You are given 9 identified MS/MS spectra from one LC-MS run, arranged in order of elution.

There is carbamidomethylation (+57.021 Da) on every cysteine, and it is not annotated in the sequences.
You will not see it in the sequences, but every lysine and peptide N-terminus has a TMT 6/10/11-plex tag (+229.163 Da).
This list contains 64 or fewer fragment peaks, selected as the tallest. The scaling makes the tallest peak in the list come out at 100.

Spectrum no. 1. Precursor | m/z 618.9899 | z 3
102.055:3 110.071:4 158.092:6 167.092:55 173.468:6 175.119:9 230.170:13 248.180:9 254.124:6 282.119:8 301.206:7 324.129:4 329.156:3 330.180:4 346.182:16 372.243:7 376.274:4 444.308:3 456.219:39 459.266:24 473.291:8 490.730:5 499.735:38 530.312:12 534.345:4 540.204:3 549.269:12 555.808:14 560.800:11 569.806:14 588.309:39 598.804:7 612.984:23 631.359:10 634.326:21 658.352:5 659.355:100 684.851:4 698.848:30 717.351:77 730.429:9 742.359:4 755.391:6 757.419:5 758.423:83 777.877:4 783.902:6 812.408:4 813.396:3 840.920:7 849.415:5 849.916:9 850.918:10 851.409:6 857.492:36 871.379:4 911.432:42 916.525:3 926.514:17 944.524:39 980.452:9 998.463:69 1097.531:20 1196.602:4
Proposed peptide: GSLTM[Oxidation]LGYGAAELNGR
Match confidence: highly likely
Mods: oxidation on M5
Monoisotopic mass: 1853.9508 Da
Share of listed intensity explained: 24%
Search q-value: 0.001
Protein match: AAA+ ATPase domain-containing protein (CTHT_0001250, G0RZ07)
Labelled peaks: E immonium = 102.06, y1-NH3+ = 158.09, y1+ = 175.12, intact tag = 230.17, y3-NH3+ = 329.16, y6++ = 330.18, y3+ = 346.18, y4+ = 459.27, y11++ = 560.80, y5+ = 588.31, p-H2O+++ = 612.98, y6+ = 659.36, b10+ = 1196.60

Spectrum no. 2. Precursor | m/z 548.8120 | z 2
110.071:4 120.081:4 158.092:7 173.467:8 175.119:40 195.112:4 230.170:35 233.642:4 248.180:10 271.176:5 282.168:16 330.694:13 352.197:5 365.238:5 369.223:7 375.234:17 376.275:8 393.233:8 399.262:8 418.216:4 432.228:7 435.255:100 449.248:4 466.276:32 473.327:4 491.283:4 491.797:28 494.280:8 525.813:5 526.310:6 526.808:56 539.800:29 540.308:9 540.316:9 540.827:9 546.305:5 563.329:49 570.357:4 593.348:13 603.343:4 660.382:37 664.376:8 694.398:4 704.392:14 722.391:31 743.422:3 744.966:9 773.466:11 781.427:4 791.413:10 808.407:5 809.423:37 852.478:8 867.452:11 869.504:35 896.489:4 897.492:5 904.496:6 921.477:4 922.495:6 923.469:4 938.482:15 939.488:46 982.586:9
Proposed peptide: YTVESIR
Match confidence: almost certain
Mods: only the fixed ones
Monoisotopic mass: 1095.6127 Da
Share of listed intensity explained: 27%
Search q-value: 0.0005
Protein match: tRNA (uracil(54)-C(5))-methyltransferase (CTHT_0015880, G0S239)
Labelled peaks: y1-NH3+ = 158.09, y1+ = 175.12, intact tag = 230.17, y2-NH3+ = 271.18, a1+ = 365.24, y3+ = 375.23, b1+ = 393.23, b2+ = 494.28, b3+ = 593.35, y5+ = 603.34, a4+ = 694.40, y6+ = 704.39, b4+ = 722.39, a5+ = 781.43, b5-H2O+ = 791.41, b5+ = 809.42, b6-H2O+ = 904.50
Probable second peptide in the scan: RGPLTDLPPPPPR (3+), giving y3+ = 369.22, y4+ = 466.28, y5+ = 563.33, y6+ = 660.38, y7+ = 773.47, b6+ = 869.50, b7+ = 982.59

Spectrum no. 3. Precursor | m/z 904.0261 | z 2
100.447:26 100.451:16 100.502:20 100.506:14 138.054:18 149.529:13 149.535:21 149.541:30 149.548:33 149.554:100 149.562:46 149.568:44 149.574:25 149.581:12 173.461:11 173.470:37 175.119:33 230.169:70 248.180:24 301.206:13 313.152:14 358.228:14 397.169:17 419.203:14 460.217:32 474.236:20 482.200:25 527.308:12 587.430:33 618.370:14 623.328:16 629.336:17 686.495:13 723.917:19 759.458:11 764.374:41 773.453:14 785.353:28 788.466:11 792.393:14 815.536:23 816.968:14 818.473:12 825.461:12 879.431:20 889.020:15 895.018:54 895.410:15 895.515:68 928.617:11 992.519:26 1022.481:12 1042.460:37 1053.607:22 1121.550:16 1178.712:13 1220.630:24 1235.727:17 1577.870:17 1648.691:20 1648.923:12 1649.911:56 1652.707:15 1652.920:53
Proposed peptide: KVELSYGPGGVSR
Match confidence: almost certain
Mods: only the fixed ones
Monoisotopic mass: 1806.0405 Da
Share of listed intensity explained: 33%
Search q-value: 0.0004
Protein match: Putative RNA annealing protein (CTHT_0005620, G0RY68)
Labelled peaks: y1+ = 175.12, intact tag = 230.17, b1+ = 587.43, b7++ = 618.37, y7+ = 629.34, b2+ = 686.50, b10++ = 723.92, b11++ = 773.45, y8+ = 792.39, b3+ = 815.54, b12++ = 816.97, y9+ = 879.43, p-H2O++ = 895.02, p-NH3++ = 895.52, b4+ = 928.62, y10+ = 992.52, y11+ = 1121.55, b6+ = 1178.71, y12+ = 1220.63, b7+ = 1235.73

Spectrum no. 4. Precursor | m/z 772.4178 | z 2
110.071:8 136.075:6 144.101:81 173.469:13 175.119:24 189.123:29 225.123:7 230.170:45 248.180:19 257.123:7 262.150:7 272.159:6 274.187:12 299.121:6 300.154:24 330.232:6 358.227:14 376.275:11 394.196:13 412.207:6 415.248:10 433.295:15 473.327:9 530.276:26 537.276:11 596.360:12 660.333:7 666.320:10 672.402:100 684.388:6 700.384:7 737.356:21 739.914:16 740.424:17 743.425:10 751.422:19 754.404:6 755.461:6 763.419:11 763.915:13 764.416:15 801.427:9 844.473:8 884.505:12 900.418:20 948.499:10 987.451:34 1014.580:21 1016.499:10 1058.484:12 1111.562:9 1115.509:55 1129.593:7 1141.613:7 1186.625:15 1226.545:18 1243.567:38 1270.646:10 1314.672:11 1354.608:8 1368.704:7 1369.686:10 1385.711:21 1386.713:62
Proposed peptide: GQLGGLEAGEEVR
Match confidence: highly likely
Mods: only the fixed ones
Monoisotopic mass: 1542.8205 Da
Share of listed intensity explained: 18%
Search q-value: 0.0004
Protein match: Ubiquitin conjugating enzyme-like protein (CTHT_0066150, G0SGF6)
Labelled peaks: y1+ = 175.12, intact tag = 230.17, y2+ = 274.19, b2+ = 415.25, y6+ = 660.33, b6+ = 755.46, p-H2O++ = 763.42, p-H2O++ isotope = 763.92, p-H2O++ 2nd isotope = 764.42, b7+ = 884.51, y10+ = 1016.50, y11-H2O+ = 1111.56, y11+ = 1129.59, b10+ = 1141.61, b11+ = 1270.65

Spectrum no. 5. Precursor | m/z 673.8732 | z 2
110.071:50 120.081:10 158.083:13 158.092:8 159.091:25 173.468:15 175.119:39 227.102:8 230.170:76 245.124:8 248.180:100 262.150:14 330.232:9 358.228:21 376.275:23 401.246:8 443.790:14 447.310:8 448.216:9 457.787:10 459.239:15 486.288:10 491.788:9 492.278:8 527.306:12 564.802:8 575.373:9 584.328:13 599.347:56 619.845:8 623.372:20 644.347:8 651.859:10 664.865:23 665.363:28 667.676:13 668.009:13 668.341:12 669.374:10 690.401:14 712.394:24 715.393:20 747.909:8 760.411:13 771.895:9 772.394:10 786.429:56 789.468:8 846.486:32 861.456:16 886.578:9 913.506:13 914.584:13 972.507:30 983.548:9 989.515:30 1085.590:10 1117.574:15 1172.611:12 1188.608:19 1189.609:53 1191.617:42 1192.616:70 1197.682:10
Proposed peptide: QQTGAAWLSR
Match confidence: almost certain
Mods: only the fixed ones
Monoisotopic mass: 1345.7305 Da
Share of listed intensity explained: 34%
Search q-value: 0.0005
Protein match: General alpha-glucoside permease (CTHT_0059690, G0SEU0)
Labelled peaks: y1-NH3+ = 158.09, W immonium = 159.09, y1+ = 175.12, intact tag = 230.17, y2-NH3+ = 245.12, y2+ = 262.15, a1+ = 330.23, b1+ = 358.23, b2+ = 486.29, p-H2O++ = 664.87, p-NH3++ = 665.36, b5+ = 715.39, y7+ = 760.41, b6+ = 786.43, y8+ = 861.46, b7+ = 972.51, y9+ = 989.52, b8+ = 1085.59

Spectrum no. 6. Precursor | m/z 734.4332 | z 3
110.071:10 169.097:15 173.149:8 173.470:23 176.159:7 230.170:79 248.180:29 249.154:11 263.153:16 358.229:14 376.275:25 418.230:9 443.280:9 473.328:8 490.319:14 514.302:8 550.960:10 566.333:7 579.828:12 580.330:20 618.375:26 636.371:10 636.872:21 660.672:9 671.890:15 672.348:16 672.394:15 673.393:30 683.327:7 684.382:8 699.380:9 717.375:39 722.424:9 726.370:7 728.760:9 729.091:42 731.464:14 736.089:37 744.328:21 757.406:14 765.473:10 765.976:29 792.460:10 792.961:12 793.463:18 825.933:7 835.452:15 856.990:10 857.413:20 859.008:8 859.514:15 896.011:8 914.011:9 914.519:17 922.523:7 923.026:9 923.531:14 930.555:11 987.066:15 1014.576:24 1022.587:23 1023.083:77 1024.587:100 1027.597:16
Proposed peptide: QQADKELAQIQNK
Match confidence: almost certain
Mods: only the fixed ones
Monoisotopic mass: 2200.2784 Da
Share of listed intensity explained: 27%
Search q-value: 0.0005
Protein match: Protein FYV10 (CTHT_0025790, G0S679)
Labelled peaks: intact tag = 230.17, b1+ = 358.23, y1+ = 376.28, y2+ = 490.32, b6++ = 579.83, y3+ = 618.38, b7++ = 636.37, b8++ = 671.89, b4+ = 672.35, b8++ isotope = 672.39, p-NH3+++ = 728.76, y4+ = 731.46, y9++ = 765.47, b10++ = 792.46, b10++ isotope = 792.96, b10++ 2nd isotope = 793.46, y5+ = 859.51, y6+ = 930.56

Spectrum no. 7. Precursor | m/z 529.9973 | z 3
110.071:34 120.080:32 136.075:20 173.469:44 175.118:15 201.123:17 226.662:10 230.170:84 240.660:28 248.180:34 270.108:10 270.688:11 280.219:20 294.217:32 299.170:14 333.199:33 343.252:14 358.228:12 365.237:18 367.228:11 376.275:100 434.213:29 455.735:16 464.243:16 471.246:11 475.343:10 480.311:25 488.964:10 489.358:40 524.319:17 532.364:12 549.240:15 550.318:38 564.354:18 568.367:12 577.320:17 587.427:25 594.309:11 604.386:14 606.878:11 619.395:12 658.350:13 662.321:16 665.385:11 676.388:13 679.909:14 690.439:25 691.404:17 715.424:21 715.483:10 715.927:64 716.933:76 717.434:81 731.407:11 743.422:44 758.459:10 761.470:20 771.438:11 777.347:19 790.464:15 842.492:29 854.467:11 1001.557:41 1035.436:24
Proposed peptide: KPNWDLK
Match confidence: almost certain
Mods: only the fixed ones
Monoisotopic mass: 1586.9753 Da
Share of listed intensity explained: 26%
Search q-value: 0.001
Protein match: Uncharacterized protein (CTHT_0052020, G0SDJ6)
Labelled peaks: intact tag = 230.17, b1++ = 294.22, y1+ = 376.28, y2+ = 489.36, p-NH3+++ = 524.32, b5++ = 550.32, b1+ = 587.43, y3+ = 604.39, y4+ = 790.46, y6+ = 1001.56

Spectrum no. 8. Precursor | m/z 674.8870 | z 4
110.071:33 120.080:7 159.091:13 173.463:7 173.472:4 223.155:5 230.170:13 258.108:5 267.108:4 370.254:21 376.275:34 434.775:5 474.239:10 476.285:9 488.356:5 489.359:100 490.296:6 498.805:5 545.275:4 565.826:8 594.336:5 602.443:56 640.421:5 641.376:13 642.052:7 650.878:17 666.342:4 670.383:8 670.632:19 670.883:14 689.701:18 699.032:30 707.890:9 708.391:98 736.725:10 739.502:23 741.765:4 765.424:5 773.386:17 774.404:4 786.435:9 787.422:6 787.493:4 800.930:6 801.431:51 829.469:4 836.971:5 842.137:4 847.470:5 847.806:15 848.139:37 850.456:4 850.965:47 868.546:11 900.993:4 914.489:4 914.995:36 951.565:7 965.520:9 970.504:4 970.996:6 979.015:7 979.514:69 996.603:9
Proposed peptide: EDALDKGIDWVQEHILK
Match confidence: almost certain
Mods: only the fixed ones
Monoisotopic mass: 2695.5154 Da
Share of listed intensity explained: 79%
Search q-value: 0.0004
Protein match: Uncharacterized protein (CTHT_0035080, G0S6P1)
Labelled peaks: H immonium = 110.07, W immonium = 159.09, intact tag = 230.17, internal-QE = 258.11, internal-EH = 267.11, y4++ = 370.25, y1+ = 376.28, y5++ = 434.78, b2+ = 474.24, y2+ = 489.36, y6-NH3++ = 490.30, y6++ = 498.81, b3+ = 545.28, b6++ = 565.83, b7++ = 594.34, y3+ = 602.44, y8++ = 641.38, y12+++ = 642.05, b8++ = 650.88, p-H2O++++ = 670.38, p-NH3++++ = 670.63, p-NH3++++ isotope = 670.88, b14+++ = 699.03, b9++ = 708.39, b15+++ = 736.73, y4+ = 739.50, y15+++ = 741.77, b5+ = 773.39, b10++ = 801.43, b11++ = 850.97, y5+ = 868.55, b12++ = 915.00, b13-H2O++ = 970.50, b13-NH3++ = 971.00, b13++ = 979.51, y6+ = 996.60

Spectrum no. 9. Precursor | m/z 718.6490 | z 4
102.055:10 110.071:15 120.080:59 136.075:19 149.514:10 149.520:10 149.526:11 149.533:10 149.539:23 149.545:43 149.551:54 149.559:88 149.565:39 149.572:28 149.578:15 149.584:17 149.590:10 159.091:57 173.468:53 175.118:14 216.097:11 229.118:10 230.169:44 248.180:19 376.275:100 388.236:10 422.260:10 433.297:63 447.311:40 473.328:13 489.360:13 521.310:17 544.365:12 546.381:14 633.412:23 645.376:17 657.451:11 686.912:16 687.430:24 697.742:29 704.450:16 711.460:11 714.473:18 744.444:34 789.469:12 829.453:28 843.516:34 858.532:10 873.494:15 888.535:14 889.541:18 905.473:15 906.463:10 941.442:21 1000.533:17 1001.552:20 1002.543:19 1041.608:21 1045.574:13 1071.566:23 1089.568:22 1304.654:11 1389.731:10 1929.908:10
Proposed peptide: SLIGSWESWIQSAGVPTEGPLAK
Match confidence: highly likely
Mods: only the fixed ones
Monoisotopic mass: 2870.5584 Da
Share of listed intensity explained: 32%
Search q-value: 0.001
Protein match: Siroheme synthase (CTHT_0064790, G0SG25)
Labelled peaks: E immonium = 102.06, W immonium = 159.09, internal-SAG = 216.10, intact tag = 230.17, y1+ = 376.28, y6++ = 422.26, y2+ = 447.31, y8++ = 521.31, y4+ = 657.45, b5+ = 687.43, y5+ = 714.47, y6+ = 843.52, b6+ = 873.49, b7+ = 1002.54, y8+ = 1041.61, b8-H2O+ = 1071.57, b8+ = 1089.57

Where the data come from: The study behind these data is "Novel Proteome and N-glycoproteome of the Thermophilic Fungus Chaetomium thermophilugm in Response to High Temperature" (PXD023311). Organism: Thermochaetoides thermophila. Sample details: strain: CGMCC 3.17990; material: mycelium; medium: CCM medium; time: 3 days growth; temperature: 30, 50 and 55 °C mixed in one TMT set; fraction: 2. Digestion of the proteins employed trypsin. MS2 spectra: HCD, acquired on Q Exactive Plus.